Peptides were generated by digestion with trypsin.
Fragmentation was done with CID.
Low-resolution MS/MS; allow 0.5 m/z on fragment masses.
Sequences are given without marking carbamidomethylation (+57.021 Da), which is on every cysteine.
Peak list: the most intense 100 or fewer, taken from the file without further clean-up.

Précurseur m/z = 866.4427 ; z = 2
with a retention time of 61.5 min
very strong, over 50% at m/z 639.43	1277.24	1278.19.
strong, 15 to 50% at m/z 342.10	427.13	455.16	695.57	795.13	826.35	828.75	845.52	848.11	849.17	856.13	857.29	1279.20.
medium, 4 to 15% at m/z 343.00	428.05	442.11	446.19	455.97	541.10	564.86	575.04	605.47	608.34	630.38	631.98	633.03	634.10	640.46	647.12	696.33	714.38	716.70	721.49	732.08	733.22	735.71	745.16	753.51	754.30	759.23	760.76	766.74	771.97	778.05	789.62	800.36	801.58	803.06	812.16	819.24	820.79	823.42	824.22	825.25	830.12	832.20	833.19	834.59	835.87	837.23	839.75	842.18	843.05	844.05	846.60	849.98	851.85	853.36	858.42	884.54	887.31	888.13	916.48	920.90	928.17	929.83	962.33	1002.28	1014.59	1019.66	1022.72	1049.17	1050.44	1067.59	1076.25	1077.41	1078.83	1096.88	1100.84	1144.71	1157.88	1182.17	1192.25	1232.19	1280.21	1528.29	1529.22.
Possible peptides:
- LIDIPMSNCINSGIGK (confidence 0.98)
Precursor error: +0.8 ppm
Explained intensity: 36%
Cleavages seen: 5 of 15
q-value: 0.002
Precursor neutral mass: 1730.871 Da
Residues the ladder does not order: L1-D3, P5-S7, C9-I10, N11-K16
Interpreted peaks: 342.10 [b3], 427.13 [a4], 455.16 [b4], 455.97 [b4 isotope], 575.04 [y6], 639.43 [y12^2], 848.11 [y8], 849.17 [y8 isotope], 857.29 [precursor-H2O^2], 884.54 [b8], 962.33 [y9], 1277.24 [y12], 1278.19 [y12 isotope]